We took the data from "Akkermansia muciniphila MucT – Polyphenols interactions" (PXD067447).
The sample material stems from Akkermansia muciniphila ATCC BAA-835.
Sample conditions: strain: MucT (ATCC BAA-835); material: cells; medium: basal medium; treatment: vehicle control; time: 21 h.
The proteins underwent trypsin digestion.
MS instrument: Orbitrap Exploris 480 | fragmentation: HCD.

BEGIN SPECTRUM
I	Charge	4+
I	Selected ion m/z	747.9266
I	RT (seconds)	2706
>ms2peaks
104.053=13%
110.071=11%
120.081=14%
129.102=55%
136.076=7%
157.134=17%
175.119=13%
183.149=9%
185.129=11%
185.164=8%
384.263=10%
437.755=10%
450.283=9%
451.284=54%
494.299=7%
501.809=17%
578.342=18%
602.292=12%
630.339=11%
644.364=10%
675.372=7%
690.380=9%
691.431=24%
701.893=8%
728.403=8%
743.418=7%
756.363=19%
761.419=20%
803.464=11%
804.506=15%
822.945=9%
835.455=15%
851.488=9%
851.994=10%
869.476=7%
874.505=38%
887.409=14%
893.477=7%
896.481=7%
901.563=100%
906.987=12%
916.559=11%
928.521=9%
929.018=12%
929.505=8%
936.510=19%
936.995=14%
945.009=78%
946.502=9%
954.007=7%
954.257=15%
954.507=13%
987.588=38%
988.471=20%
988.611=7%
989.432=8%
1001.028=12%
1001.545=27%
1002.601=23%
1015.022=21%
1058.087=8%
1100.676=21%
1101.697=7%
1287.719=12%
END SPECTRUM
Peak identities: 175.119: y1 +R | 450.283: y3 +FK | 578.342: y4 +Q | 691.431: y5 +L | 804.506: y6 +L | 901.563: y7 +P | 451.284: y7^2 | 1002.601: y8 +T | 501.809: y8^2 | 1287.719: y11 +PGM | 644.364: y11^2 | 822.945: y14^2 +KDN | 896.481: y15^2 +F | 945.009: y16^2 +P | 630.339: y16^3 | 1001.545: y17^2 +L | 1058.087: y18^2 +L | 743.418: y19^3 +L | 701.893: y24^4 | 185.129: b2 +AL | 384.263: b4 +KA | 761.419: b7 +FTE | 874.505: b8 +L | 437.755: b8^2 | 987.588: b9 +L | 494.299: b9^2 | 1100.676: b10 +L | 851.488: b15^2 | 928.521: b17^2 +PG | 157.134: a2 | 602.292: int PFKDN | 104.053: immonium M | 120.081: immonium F | 851.994: b15^2 M+1 | 929.018: b17^2 M+1
What it could be:
1. ALKAFTELLLPFKDNPGMTPLLQFKR - very high
Mods: none; Theoretical neutral mass: 2987.6671 Da; Precursor error: +3.4 ppm; Backbone bonds with an ion: 17 of 25; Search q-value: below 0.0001; Protein: TPR repeat-containing protein (Amuc_0316, B2UMV2); Species: Akkermansia muciniphila; Residues whose order the peaks leave open: A1-L2, K3-A4, F5-E7, K13-N15, P16-G17, F24-K25